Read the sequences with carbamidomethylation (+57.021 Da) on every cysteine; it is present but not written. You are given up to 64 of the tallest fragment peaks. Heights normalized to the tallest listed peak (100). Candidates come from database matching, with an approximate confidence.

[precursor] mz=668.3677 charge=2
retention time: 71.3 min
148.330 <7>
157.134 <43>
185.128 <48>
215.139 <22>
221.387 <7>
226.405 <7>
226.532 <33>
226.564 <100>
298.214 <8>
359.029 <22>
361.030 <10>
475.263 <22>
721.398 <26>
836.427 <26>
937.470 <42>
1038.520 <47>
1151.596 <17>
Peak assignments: 185.128 b2 | 1038.520 y10 | 157.134 a2 | 937.470 y9 | 721.398 y7 | 836.427 y8 | 215.139 int(LT) | 475.263 y5 | 1151.596 y11 | 298.214 b3
Leading candidate: ALLTTDFVGVSGR [99%]
Calculated monoisotopic mass: 1334.7194 Da; Share of listed intensity explained: 62%; Backbone bonds with an ion: 6 of 12; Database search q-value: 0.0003; Measured neutral mass: 1334.721 Da; Order not shown by the fragments: A1-L2, F7-V8, G9-R13

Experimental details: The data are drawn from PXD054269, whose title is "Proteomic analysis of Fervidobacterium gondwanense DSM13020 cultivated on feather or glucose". The biological material was derived from Fervidobacterium gondwanense DSM 13020. Recorded for this sample: strain: DSM 13020; genome: CP126501. Proteolysis: trypsin. These spectra were measured on Orbitrap Exploris 480.